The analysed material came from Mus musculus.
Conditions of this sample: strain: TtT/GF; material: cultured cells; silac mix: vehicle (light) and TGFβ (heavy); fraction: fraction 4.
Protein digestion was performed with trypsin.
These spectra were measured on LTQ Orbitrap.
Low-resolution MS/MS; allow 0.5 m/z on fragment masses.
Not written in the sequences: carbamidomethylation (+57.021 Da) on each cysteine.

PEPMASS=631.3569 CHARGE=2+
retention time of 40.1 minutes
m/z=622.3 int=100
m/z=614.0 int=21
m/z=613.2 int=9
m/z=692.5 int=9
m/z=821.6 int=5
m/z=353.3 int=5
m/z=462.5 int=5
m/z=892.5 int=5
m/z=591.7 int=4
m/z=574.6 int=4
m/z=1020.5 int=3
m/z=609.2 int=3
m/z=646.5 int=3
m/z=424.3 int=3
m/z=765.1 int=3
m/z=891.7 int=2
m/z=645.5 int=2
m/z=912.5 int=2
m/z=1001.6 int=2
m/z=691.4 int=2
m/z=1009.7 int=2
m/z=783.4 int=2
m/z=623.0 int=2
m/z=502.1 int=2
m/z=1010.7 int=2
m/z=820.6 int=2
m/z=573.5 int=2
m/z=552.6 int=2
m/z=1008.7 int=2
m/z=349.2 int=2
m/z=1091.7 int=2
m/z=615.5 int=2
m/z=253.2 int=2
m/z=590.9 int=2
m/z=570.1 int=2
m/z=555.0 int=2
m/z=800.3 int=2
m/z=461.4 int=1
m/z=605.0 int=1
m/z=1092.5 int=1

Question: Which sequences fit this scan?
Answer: QLQAETEPIVK[Label:13C(6)] [99%]

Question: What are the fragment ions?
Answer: b3-NH3 at 353.3, b4-NH3 at 424.3, y4 at 462.5, y5-NH3 at 574.6, precursor-H2O 2+ at 622.3, y6 at 692.5, b7-NH3 at 783.4, y7 at 821.6, y8 at 892.5

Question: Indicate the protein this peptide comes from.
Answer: Eukaryotic translation initiation factor 3 subunit E (Eif3e, P60229), residues 83 to 93.

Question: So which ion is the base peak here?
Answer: The peak at m/z 622.3 belongs to precursor-H2O 2+, i.e. the whole peptide after loss of water.

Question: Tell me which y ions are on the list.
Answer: y4, y6, y7 and y8.

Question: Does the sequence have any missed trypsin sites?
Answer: Missed cleavages: none.